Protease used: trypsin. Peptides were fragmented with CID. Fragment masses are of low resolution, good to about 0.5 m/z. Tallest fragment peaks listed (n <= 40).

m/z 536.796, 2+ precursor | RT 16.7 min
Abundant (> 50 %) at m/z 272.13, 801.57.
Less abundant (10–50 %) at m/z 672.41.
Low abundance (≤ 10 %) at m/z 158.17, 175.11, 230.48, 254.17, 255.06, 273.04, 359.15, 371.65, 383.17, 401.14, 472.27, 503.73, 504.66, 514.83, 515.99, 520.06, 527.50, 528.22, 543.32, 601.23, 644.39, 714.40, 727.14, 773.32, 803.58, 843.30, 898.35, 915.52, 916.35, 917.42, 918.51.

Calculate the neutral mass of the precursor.
1071.577 Da, which is the difference m/z − 1.00728 multiplied by 2.

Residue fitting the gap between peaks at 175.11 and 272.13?
The two peaks differ by 97.02; this matches proline (P), residue mass 97.05.

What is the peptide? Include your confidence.
[TMT6plex]-EIAEEPR - good, 95%

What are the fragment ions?
175.11 = y1, 254.17 = y2-H2O, 255.06 = y2-NH3, 272.13 = y2, 359.15 = b1, 401.14 = y3, 472.27 = b2, 543.32 = b3, 672.41 = b4, 714.40 = y6, 773.32 = a5, 801.57 = b5